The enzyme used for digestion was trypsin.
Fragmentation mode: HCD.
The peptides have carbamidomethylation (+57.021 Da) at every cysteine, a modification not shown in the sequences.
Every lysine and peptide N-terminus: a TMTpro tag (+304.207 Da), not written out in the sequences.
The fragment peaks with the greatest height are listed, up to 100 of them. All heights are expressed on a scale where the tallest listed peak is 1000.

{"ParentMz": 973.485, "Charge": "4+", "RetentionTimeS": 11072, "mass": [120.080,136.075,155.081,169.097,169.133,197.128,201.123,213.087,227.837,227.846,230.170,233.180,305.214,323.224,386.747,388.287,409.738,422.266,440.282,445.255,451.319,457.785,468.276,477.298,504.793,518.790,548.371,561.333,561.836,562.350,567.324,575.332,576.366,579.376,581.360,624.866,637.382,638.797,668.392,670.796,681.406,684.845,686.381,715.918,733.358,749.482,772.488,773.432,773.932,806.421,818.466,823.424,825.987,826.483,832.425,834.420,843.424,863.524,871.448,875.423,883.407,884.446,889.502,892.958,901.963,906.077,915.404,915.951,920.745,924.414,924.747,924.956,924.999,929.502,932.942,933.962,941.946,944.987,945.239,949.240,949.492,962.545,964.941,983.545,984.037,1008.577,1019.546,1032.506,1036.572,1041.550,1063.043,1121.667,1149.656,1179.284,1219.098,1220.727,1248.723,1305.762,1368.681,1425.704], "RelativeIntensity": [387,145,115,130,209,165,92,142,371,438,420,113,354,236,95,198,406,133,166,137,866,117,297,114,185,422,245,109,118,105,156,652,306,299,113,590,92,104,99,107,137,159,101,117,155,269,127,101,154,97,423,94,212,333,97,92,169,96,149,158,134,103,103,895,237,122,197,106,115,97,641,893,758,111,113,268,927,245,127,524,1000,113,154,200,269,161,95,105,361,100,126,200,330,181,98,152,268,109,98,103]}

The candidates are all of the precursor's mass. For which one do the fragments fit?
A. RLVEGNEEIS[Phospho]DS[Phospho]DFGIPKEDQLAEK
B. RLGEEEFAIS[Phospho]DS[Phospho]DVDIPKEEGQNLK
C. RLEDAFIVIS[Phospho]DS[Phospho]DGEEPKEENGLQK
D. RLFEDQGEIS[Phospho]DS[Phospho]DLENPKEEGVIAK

C
b and y ions matched in the spectrum: 1 for A, 5 for B, 17 for C and 1 for D.

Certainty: confident
Matched peaks:
- y1, 451.319
- b7^2, 575.332
- b8^2, 624.866
- b4, 818.466
- b6^2, 518.790
- b4^2, 409.738
- F immonium, 120.080
- b6, 1036.572
- whole tag, 305.214
- y9^2+i, 826.483
- b7, 1149.656
- y2, 579.376
- y4, 749.482
- b8, 1248.723
- y9^2, 825.987
- a7, 1121.667
- y12^2, 983.545
- a6, 1008.577
- b11-H3PO4^2+i, 773.932
- a8, 1220.727
- b5^2, 445.255
- b9^2, 681.406
- b10-H3PO4^2, 715.918
- y2-NH3, 562.350
- b5, 889.502
- b11-H3PO4^2, 773.432
- y5, 863.524
- b6-NH3, 1019.546